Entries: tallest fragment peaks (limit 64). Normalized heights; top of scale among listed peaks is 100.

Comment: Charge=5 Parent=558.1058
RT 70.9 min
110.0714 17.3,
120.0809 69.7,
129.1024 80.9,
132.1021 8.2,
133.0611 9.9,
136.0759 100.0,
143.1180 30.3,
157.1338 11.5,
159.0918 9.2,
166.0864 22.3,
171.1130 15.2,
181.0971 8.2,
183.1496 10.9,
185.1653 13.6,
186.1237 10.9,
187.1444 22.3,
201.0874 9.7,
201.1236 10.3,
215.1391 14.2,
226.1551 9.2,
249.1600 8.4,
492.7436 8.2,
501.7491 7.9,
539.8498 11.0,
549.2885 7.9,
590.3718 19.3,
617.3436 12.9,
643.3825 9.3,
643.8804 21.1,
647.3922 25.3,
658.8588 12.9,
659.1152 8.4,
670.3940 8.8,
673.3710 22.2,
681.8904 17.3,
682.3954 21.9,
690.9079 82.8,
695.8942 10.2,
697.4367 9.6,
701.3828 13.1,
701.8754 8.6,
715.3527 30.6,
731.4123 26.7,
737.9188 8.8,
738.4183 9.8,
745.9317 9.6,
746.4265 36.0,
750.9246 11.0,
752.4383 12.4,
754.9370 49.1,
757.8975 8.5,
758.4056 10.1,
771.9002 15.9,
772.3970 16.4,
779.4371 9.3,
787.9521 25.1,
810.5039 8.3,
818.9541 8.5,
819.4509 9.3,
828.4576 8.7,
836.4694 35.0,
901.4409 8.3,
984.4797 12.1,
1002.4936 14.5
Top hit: PKFQDGDLTLYQSNTILRHLGRTL (confidence 90%)
Theoretical neutral mass: 2785.4875 Da | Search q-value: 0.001 | Observed mass: 2785.493 Da
Fragment annotation: 110.0714 -> imm(H), 120.0809 -> imm(F), 132.1021 -> y1, 136.0759 -> imm(Y), 143.1180 -> LG-CO internal, 171.1130 -> LG internal, 186.1237 -> y3-H2O++, 215.1391 -> y2-H2O, 226.1551 -> b2, 492.7436 -> b9-H2O++, 501.7491 -> b9++, 539.8498 -> y9++, 549.2885 -> b10-H2O++, 590.3718 -> y10++, 647.3922 -> y11++, 682.3954 -> y12-NH3++, 690.9079 -> y12++, 745.9317 -> y13-H2O++, 746.4265 -> y13-NH3++, 754.9370 -> y13++, 836.4694 -> y14++, 901.4409 -> b8, 984.4797 -> b9-H2O, 1002.4936 -> b9

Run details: Species listed for the study: Escherichia coli and Homo sapiens. Enzyme: none (no digestion step). Fragment spectra were generated by HCD and measured on Orbitrap Exploris 480.